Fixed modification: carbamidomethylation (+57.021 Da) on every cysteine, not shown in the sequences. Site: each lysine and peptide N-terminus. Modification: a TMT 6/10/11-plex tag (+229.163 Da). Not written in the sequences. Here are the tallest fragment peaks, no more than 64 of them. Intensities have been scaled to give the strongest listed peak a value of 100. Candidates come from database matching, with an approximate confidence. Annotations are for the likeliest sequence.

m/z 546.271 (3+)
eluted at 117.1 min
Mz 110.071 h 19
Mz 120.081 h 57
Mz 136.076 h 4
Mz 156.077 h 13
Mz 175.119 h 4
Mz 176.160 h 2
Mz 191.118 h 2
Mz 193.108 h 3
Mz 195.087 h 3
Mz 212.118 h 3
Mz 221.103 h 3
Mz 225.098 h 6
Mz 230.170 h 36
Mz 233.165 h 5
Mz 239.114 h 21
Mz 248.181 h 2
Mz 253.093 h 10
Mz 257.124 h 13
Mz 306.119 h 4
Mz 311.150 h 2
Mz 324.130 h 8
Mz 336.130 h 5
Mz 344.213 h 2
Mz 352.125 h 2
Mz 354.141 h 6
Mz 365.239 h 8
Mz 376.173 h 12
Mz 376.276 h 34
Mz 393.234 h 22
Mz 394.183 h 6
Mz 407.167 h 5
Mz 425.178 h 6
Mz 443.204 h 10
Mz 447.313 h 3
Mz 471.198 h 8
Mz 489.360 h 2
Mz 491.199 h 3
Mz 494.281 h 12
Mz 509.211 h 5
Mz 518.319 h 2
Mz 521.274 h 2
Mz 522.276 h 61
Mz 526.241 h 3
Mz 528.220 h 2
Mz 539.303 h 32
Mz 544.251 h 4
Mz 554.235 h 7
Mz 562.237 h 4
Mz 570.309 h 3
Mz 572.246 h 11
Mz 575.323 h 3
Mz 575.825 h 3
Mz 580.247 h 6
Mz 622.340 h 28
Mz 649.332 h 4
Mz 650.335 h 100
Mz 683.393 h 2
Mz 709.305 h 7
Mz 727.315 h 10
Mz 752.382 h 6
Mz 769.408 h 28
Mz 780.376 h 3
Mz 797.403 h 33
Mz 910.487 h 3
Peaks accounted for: 156.077 = y1, 257.124 = y2, 394.183 = y3, 509.211 = y4, 580.247 = y5, 727.315 = y6, 393.234 = b1, 522.276 = b2, 650.335 = b3, 797.403 = b4, 910.487 = b5, 239.114 = y2-H2O, 376.173 = y3-H2O, 491.199 = y4-H2O, 562.237 = y5-H2O, 709.305 = y6-H2O, 780.376 = b4-NH3, 365.239 = a1, 494.281 = a2, 622.340 = a3, 769.408 = a4, 225.098 = internal-DH-CO, 253.093 = internal-DH, 324.130 = internal-ADH, 336.130 = internal-DHT-H2O, 354.141 = internal-DHT, 425.178 = internal-ADHT, 471.198 = internal-FADH, 110.071 = immonium H, 120.081 = immonium F, 136.076 = immonium Y, 230.170 = cleaved tag
Best match: YEQFIFADHTH
Assignment confidence: 0.99
PTMs: only the fixed ones
Calculated monoisotopic mass: 1635.7884 Da
Matched intensity: 76%
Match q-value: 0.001
Peptide ends: one end was not made by the enzyme

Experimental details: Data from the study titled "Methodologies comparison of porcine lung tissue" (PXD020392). Sampled organism(s): Sus scrofa domesticus. Recorded for this sample: material: lung tissue; tmt mix: control and hydrogen sulfide inhalation lung samples; fraction: fraction 4. Cleavage enzyme: trypsin. Spectra were acquired by HCD fragmentation; the instrument was Orbitrap Fusion Lumos.